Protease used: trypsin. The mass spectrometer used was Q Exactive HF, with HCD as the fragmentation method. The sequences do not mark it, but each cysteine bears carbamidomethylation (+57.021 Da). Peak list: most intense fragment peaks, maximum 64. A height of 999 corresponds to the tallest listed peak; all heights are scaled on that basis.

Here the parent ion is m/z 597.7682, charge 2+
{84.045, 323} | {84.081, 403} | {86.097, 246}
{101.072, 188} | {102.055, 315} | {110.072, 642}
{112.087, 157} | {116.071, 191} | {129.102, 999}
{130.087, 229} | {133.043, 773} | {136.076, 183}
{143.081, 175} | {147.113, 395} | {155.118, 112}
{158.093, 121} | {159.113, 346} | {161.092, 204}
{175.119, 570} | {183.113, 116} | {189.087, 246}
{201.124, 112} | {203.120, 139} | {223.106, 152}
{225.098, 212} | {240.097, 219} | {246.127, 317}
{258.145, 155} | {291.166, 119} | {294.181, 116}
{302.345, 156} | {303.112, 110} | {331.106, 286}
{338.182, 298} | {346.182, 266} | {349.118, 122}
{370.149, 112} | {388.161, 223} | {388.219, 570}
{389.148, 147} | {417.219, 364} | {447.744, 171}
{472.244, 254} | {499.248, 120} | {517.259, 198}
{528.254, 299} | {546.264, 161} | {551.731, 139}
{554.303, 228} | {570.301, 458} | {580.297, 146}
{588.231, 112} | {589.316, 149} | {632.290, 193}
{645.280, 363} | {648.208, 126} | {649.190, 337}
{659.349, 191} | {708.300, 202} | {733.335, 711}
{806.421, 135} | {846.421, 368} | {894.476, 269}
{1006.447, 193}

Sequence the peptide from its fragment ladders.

With a charge of 2+, the precursor at m/z 597.7682 amounts to 1193.522 Da as a neutral molecule.

Reading the y ions from the C-terminus, with water plus a proton (19.018) as the start:
y1 147.113: +128.095 = K
y3 291.166: +144.053 = a gap consistent with G + S
y4 388.219: +97.053 = P
y5 517.259: +129.040 = E
y6 632.290: +115.031 = D
y7 733.335: +101.045 = T
y8 846.421: +113.086 = L/I
y9 1006.447: +160.026 = C(+57.02)
Mass difference, last y ion to MH+: 188.08 = a gap consistent with S + T

b ions, from the N-terminus, starting at a proton (1.007):
b2 189.087: +188.080 = a gap consistent with G + M, or S + T
b3 349.118: +160.031 = C(+57.02)

Partial sequence: [gap 188.080]CLTDEP[gap 144.053]K. Read L as L or I.

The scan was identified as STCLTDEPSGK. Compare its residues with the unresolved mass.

188.080: ST, 188.080 by calculation
144.053: SG, 144.053 by calculation
Total: 1193.523 Da calculated, 1193.522 Da from the precursor.

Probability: 99%
Annotated peaks: 84.045 [imm. E-H2O], 84.081 [imm. K-NH3], 86.097 [imm. L/I], 102.055 [imm. E], 129.102 [y1-H2O], 130.087 [y1-NH3], 133.043 [imm. C(cam)], 147.113 [y1], 161.092 [a2], 189.087 [b2], 291.166 [y3], 331.106 [b3-H2O], 349.118 [b3], 388.219 [y4], 499.248 [y5-H2O], 517.259 [y5], 632.290 [y6], 733.335 [y7], 846.421 [y8], 1006.447 [y9]